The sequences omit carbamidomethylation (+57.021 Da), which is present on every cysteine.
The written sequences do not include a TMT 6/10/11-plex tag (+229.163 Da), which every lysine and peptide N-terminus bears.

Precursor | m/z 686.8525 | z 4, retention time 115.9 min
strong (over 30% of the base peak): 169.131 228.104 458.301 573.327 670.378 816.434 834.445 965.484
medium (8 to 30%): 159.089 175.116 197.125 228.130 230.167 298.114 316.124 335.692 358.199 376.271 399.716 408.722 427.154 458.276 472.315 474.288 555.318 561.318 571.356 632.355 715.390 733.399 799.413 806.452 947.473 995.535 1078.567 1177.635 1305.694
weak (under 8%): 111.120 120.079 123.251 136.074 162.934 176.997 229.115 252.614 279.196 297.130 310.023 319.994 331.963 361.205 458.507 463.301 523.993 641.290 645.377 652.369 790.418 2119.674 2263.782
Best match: MLSATTMIVQWEEPVEPN(+0.98)GLIR (confidence 99%)
Precursor mass error: -11.6 ppm; Matched intensity: 72%; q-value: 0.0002; From protein: Receptor-type tyrosine-protein phosphatase S (Ptprs, B0V2N1); Order not fixed by the main ion series: W11-E13, P14-V15, G19-I21
Fragment matches: imm. W 159.089, int. PV-CO 169.131, y(1) 175.116, int. PV 197.125, int. VQ 228.130, int. VE 229.115, cleaved tag 230.167, int. WE-H2O 298.114, int. WE 316.124, y(6)(2+) 335.692, b(1) 361.205, y(4) 458.301, b(2) 474.288, b(3) 561.318, y(5) 573.327, b(4) 632.355, y(6) 670.378, b(5)-H2O 715.390, b(5) 733.399, y(7) 799.413, a(6) 806.452, b(6)-H2O 816.434, b(6) 834.445, b(7)-H2O 947.473, b(7) 965.484, y(9) 995.535, b(8) 1078.567, b(9) 1177.635, b(10) 1305.694

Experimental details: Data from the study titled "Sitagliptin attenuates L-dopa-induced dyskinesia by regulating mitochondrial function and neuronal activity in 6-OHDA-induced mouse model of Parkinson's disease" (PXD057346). Organism(s): Mus musculus. Sample conditions: run type: fraction series; material: striatum; mixed conditions: vehicle + L-dopa and sitagliptin + L-dopa; fraction: fraction 09. The digestion used trypsin. Mass spectrometer: Orbitrap Exploris 240. Fragmentation method: HCD.